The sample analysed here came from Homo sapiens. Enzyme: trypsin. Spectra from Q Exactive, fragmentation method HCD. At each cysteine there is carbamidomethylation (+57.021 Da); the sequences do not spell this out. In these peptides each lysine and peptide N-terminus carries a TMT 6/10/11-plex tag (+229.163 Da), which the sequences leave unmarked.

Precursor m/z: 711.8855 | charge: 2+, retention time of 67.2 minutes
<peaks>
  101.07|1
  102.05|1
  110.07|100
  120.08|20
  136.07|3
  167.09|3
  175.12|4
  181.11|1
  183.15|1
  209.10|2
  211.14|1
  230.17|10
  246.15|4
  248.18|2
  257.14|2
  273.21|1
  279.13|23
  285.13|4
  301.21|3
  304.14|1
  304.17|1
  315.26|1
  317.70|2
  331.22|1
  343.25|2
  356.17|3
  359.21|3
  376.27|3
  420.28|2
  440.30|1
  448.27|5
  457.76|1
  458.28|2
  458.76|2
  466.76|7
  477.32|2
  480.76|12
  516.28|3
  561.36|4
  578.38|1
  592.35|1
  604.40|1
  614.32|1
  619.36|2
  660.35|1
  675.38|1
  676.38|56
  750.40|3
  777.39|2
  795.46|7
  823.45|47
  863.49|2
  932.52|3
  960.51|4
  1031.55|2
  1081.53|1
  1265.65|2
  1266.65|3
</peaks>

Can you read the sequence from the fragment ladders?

Precursor record: m/z 711.8855 | charge 2+ | neutral mass 1421.756 Da.

b series read N-terminus first; origin at a proton (1.007):
b1 301.21: +300.20 = A with the terminal +229.16
b2 448.27: +147.06 = F
b3 561.36: +113.09 = L/I
b4 676.38: +115.02 = D
b5 823.45: +147.07 = F
b6 960.51: +137.06 = H
b7 1031.55: +71.04 = A
Last b ion to MH+ minus water: 373.20 = residues left unassigned

Result: AFLDFHA[373.20 Da], incomplete where a mass is shown. Mass does not tell L from I, so L stands for either.

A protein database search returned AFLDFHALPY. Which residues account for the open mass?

The gap of 373.20 is LPY, calculated 373.200.
Its calculated mass is 1421.755 Da, and the precursor gives 1421.756.

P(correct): 99%
Ion assignments: 110.07: imm(H) | 120.08: imm(F) | 136.07: imm(Y) | 181.11: internal HA-CO | 183.15: internal LP-CO | 209.10: internal HA | 211.14: internal LP | 230.17: tag ion | 257.14: internal FH-CO | 273.21: a1 | 279.13: y2 | 285.13: internal FH | 301.21: b1 | 356.17: internal FHA | 420.28: a2 | 448.27: b2 | 480.76: b6++ | 516.28: b7++ | 561.36: b3 | 676.38: b4 | 795.46: a5 | 823.45: b5 | 932.52: a6 | 960.51: b6 | 1031.55: b7